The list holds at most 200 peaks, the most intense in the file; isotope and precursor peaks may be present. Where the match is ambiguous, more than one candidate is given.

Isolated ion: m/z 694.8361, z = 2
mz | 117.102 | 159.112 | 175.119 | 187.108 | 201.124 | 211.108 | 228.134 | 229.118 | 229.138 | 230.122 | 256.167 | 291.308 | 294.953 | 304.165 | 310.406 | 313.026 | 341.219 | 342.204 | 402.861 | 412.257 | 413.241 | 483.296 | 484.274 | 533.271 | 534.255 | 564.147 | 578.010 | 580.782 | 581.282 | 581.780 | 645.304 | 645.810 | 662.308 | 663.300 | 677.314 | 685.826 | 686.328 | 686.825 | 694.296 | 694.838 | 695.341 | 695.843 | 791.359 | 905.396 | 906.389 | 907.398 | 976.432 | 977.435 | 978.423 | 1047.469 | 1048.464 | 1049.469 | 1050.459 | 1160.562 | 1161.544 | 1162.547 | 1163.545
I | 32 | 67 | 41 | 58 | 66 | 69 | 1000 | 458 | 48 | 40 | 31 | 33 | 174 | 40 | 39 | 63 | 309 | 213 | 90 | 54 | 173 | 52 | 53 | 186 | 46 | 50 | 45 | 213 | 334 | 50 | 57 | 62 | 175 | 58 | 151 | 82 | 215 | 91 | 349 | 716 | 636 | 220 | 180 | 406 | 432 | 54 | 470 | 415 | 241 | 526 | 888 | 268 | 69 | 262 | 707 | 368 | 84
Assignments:
175.119 → y1
201.124 → a2
211.108 → b2-H2O
229.118 → b2
230.122 → b2 M+1
256.167 → internal IAA
304.165 → y2
342.204 → b3
413.241 → b4
484.274 → b5
533.271 → y4
580.782 → y10++
645.304 → y11++
645.810 → y11++ M+1
662.308 → y5
685.826 → precursor-H2O++
686.328 → precursor-NH3++
686.825 → precursor-NH3++ M+1
694.838 → precursor++
695.341 → precursor++ M+1
695.843 → precursor++ M+2
791.359 → y6
905.396 → y7
976.432 → y8
977.435 → y8 M+1
1047.469 → y9
1160.562 → y10
Plausible peptides:
- VQ[Deamidated]IAANEETQER: 98%
Chemical formula: C56H93N17O24; Theoretical neutral mass: 1387.6579 Da; Protein: Nuclear autoantigenic sperm protein (NASP, P49321); Order taken from the database: T9-Q10

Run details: Species sampled: Homo sapiens. Enzymatic digestion was performed using trypsin. Fragmentation = HCD.